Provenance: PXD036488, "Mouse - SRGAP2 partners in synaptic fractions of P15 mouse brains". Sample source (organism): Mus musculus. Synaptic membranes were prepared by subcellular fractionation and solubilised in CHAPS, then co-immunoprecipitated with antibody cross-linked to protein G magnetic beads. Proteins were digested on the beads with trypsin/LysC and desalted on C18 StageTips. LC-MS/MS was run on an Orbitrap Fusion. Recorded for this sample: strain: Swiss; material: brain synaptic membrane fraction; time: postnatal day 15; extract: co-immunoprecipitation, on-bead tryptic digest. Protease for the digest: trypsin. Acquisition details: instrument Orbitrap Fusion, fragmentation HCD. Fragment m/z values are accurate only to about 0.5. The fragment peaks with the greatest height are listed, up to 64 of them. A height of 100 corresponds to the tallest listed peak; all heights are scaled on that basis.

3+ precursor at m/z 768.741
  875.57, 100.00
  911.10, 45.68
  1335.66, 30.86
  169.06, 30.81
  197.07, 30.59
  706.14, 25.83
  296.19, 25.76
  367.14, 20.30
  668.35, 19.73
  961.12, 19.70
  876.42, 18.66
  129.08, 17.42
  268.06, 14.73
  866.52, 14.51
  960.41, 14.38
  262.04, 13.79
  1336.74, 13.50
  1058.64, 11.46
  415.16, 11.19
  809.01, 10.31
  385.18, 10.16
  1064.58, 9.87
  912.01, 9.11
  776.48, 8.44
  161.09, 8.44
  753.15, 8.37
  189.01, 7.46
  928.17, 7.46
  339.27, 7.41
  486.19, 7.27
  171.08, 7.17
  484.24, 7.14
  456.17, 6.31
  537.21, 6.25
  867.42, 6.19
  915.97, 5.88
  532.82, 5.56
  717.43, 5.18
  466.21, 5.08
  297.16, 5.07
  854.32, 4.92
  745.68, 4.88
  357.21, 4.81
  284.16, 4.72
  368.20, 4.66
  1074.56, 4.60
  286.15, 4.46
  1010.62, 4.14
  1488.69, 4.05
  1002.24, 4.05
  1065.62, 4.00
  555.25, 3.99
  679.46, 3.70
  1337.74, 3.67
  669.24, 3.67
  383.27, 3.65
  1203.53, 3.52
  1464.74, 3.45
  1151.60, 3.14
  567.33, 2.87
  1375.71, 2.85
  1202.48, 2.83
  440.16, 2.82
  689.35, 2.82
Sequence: TSPVVAPTSEPSSPLHTQLLKD
How sure: almost certain, 99%
Mods: none | Theoretical neutral mass: 2303.2009 Da | Bond coverage: 13 of 21 | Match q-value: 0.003 | Taxon: Mus musculus | Observed mass: 2303.201 Da | Peptide ends: one end was not made by the enzyme
Fragment annotation: {"262.04": "y2", "717.43": "y6", "854.32": "y7", "1064.58": "y9", "532.82": "y9^2+", "1151.60": "y10", "1335.66": "y12", "668.35": "y12^2+", "1464.74": "y13", "776.48": "y14^2+", "875.57": "y16^2+", "911.10": "y17^2+", "960.41": "y18^2+", "1058.64": "y20^2+", "706.14": "y20^3+", "189.01": "b2", "286.15": "b3", "385.18": "b4", "484.24": "b5", "555.25": "b6", "753.15": "b8", "866.52": "y16-18^2+", "171.08": "b2-18", "268.06": "b3-18", "367.14": "b4-18", "466.21": "b5-18", "537.21": "b6-18", "161.09": "a2", "368.20": "b4-18 M+1", "1065.62": "y9 M+1", "1336.74": "y12 M+1"}